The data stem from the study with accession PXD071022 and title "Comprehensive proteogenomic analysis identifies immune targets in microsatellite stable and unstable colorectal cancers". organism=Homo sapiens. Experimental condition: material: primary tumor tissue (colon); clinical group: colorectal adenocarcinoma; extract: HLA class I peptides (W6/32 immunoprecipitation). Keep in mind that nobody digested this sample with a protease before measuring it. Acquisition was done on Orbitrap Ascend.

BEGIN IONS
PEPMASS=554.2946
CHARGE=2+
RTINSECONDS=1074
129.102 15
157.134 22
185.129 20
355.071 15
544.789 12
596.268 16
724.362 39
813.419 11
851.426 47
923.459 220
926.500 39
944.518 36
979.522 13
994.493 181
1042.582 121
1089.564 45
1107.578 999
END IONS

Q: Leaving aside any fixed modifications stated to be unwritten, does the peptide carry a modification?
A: No, none to report.

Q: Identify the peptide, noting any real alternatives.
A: IAAQKREEY, very high

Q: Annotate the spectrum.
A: 157.134: a2, 185.129: b2, 596.268: y4, 724.362: y5, 923.459: y7, 926.500: b8, 994.493: y8, 1107.578: precursor

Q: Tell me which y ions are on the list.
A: y4, y5, y7 and y8.

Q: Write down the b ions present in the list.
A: b2 and b8.

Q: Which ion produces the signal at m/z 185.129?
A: m/z 185.129 is labelled b2, which refers to the first 2 residues (IA), charge 1+.

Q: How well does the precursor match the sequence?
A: The calculated m/z comes out at 554.2933, for an error of +2.4 ppm.